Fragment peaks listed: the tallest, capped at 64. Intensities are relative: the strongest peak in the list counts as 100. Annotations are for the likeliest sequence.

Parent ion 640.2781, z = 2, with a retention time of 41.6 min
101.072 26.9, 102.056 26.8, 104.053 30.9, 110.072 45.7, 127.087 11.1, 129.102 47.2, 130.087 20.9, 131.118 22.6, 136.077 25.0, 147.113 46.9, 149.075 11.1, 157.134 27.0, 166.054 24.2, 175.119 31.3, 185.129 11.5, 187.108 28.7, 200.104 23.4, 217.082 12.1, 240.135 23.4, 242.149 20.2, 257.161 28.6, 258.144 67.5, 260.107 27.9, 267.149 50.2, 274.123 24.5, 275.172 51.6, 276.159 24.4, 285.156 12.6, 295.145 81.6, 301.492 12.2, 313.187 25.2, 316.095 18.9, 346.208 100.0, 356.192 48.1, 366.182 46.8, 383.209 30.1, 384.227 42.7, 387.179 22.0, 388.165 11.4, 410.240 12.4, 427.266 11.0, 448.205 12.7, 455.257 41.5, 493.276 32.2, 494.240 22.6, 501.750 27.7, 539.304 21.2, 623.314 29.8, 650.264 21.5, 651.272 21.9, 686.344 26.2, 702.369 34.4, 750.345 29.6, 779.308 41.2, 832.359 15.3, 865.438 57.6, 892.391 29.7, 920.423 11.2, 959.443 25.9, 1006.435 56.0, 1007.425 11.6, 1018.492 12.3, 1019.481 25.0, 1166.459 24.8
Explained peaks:
m/z 147.11: y1
m/z 276.16: y2
m/z 448.21: y4
m/z 650.26: y6
m/z 779.31: y7
m/z 892.39: y8
m/z 1006.44: y9
m/z 1166.46: y10
m/z 274.12: b2
m/z 388.17: b3
m/z 832.36: b7
m/z 129.10: y1-H2O
m/z 130.09: y1-NH3
m/z 258.14: y2-H2O
m/z 102.06: imm E
Ranking:
* IC[Carbamidomethyl]NLESDGDEK (confidence 0.99)
Matched intensity: 25%
Bond coverage: 8 of 10
Source protein: Zinc finger protein 292 (ZNF292, A0A8V0XLS8)
Taxon: Gallus gallus
Precursor neutral mass: 1278.542 Da
Residues the ladder does not order: S6-D7, G8-D9

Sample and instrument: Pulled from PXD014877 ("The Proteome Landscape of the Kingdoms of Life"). Sample conditions: organism: Gallus gallus; fraction: high-pH fraction 7. Digestion of the proteins employed trypsin. Recorded with HCD fragmentation (instrument: Q Exactive).